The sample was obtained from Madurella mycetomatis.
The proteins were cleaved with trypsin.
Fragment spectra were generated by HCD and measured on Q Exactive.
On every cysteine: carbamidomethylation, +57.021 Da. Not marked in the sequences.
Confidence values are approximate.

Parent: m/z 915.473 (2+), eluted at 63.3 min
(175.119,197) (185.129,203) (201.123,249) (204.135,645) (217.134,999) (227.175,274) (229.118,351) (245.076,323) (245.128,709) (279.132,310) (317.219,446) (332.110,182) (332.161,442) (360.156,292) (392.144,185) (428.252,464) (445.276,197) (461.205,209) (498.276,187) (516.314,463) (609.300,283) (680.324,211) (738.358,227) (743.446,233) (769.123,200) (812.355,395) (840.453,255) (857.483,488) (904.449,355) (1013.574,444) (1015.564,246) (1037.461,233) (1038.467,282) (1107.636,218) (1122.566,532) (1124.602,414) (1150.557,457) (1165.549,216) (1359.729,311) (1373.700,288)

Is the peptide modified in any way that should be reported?
No, none to report.

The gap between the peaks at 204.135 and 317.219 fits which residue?
The gap equals 113.084 and corresponds to leucine or isoleucine (L/I), which has a residue mass of 113.084.

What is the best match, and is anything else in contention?
IDPFSEQGVNNLAQLGK [very strong]

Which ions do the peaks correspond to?
a2 (201.123), y2 (204.135), b2 (229.118), y3 (317.219), int(PFS) (332.161), int(DPF) (360.156), y4-NH3 (428.252), y4 (445.276), int(PFSE) (461.205), y5 (516.314), y7 (743.446), y8-NH3 (840.453), y8 (857.483), y10 (1013.574), y11-NH3 (1124.602)

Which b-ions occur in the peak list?
b2.

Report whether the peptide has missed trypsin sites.
There are none.